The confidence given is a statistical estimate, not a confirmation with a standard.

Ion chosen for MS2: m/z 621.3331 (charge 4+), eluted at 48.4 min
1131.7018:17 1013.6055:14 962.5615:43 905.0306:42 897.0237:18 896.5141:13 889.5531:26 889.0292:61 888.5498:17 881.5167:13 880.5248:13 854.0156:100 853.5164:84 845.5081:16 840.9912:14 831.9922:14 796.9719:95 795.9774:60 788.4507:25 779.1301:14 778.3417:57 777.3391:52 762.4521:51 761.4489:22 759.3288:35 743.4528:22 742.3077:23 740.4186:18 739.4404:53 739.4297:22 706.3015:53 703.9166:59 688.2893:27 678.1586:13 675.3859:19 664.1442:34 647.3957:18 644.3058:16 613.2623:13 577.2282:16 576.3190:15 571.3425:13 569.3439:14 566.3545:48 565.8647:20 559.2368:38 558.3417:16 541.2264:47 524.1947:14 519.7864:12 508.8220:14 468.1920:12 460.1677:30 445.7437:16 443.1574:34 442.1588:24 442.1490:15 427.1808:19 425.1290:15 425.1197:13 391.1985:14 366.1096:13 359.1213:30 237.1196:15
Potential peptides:
1) DQDTVFALANYILFKGKWKQP (good, 90%)
Modifications: none; Molecular formula: C118H176N28O31; Calculated monoisotopic mass: 2481.3056 Da; Organism: Mus musculus; Residues whose order the peaks leave open: D1-D3, L8-P21
Peaks accounted for: 889.0292 is y15²⁺; 706.3015 is b6; 777.3391 is b7; 541.2264 is b5-H2O; 962.5615 is y16²⁺; 559.2368 is b5; 759.3288 is b7-H2O; 359.1213 is b3; 460.1677 is b4; 688.2893 is b6-H2O; 788.4507 is y13-NH3²⁺; 442.1588 is b4-H2O; 391.1985 is int NYI

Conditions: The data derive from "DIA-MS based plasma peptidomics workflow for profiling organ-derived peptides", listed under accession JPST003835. The sample analysed here came from Mus musculus. The study builds a DIA-MS peptidomics workflow for mouse plasma, using organ-derived peptides to make empirical spectral libraries. Peptide extracts from plasma and eleven organs were acquired by DDA and DIA, used to build libraries, and then applied to plasma DIA data. Conditions of this sample: material: pancreas; extract: endogenous peptide extract. Enzyme field: none; sample not digested. Instrument | timsTOF HT.